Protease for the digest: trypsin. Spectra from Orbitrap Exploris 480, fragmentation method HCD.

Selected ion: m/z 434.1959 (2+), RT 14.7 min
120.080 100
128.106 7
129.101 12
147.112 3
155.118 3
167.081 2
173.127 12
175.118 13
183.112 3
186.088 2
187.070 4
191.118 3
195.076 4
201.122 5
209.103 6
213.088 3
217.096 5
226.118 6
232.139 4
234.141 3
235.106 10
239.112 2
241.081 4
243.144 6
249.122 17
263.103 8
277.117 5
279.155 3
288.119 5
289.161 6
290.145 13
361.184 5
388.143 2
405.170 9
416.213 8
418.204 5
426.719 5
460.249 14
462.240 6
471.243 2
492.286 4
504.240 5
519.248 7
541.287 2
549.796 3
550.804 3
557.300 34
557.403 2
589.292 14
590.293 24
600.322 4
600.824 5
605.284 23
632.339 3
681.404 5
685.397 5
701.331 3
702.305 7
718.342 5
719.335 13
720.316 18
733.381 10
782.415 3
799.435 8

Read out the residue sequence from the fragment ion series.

The neutral mass of the precursor (m/z 434.1959, 2+) is 866.377 Da.

y series, read from the C-terminus, beginning at water plus a proton (19.018):
y1 175.118: +156.100 = R
y2 290.145: +115.027 = D
y3 405.170: +115.025 = D
y4 504.240: +99.070 = V
y5 605.284: +101.044 = T
y6 720.316: +115.032 = D
Difference between MH+ and the last y ion: 147.07 = F

Calculated mass 866.377 Da; matched peptide FDTVDDR.

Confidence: 99%
Fragment matches:
  120.080 F immonium
  175.118 y_1
  235.106 a_2
  263.103 b_2
  290.145 y_2
  388.143 y_3-NH3
  405.170 y_3
  504.240 y_4
  605.284 y_5
  702.305 y_6-H2O
  720.316 y_6